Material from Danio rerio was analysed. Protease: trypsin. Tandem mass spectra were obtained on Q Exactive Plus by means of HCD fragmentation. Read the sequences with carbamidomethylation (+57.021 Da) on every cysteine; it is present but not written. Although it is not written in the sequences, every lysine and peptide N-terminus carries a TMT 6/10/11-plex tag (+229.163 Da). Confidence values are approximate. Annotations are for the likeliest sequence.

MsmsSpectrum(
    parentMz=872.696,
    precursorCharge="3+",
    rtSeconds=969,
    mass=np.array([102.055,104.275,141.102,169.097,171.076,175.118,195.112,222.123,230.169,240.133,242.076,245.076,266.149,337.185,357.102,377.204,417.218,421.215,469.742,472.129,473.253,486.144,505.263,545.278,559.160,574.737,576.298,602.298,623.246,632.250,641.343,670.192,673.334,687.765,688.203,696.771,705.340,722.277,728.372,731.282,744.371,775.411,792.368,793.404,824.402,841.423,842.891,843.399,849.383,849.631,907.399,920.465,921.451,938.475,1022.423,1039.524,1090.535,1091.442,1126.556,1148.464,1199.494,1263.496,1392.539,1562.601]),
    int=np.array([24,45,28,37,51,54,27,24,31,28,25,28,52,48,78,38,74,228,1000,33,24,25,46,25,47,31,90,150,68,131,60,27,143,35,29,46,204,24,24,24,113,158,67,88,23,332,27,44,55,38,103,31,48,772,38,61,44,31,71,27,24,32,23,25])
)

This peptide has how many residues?
Its length is 24 residues.

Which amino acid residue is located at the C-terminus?
Arginine, written R.

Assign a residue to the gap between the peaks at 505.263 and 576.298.
The peaks are 71.035 apart, matching alanine (A) with residue mass 71.037.

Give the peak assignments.
- 175.118: y1 +R
- 417.218: y5
- 545.278: y6 +Q
- 602.298: y7 +G
- 673.334: y8 +A
- 744.371: y9 +A
- 841.423: y10 +P
- 421.215: y10++
- 938.475: y11 +P
- 469.742: y11++
- 1039.524: y12 +T
- 1126.556: y13 +S
- 377.204: b1 +M[Oxidation]
- 505.263: b2 +Q
- 576.298: b3 +A
- 705.340: b4 +E
- 792.368: b5 +S
- 907.399: b6 +D
- 1022.423: b7 +D
- 824.402: y10-NH3
- 921.451: y11-NH3
- 641.343: b4-CH4SO
- 728.372: b5-CH4SO
- 843.399: b6-CH4SO
- 1091.442: b8-H3PO4
- 1148.464: b9-H3PO4
- 1263.496: b10-H3PO4
- 1392.539: b11-H3PO4
- 141.102: internal PA-CO
- 169.097: internal PA
- 195.112: internal PP
- 240.133: internal PAA
- 245.076: internal DE
- 266.149: internal PPA
- 337.185: internal PPAA
- 102.055: E immonium
- 230.169: whole tag

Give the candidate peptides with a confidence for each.
#1 M[Oxidation]QAESDDS[Phospho]GDESTPPAAGQGGGAR	very strong

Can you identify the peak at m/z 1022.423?
Identity of m/z 1022.423: b7 - the first 7 residues (MQAESDD), charge 1+.

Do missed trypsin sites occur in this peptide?
None present.

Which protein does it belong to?
Oxysterol-binding protein (osbp, A0AB32TLT7), residues 110 to 133.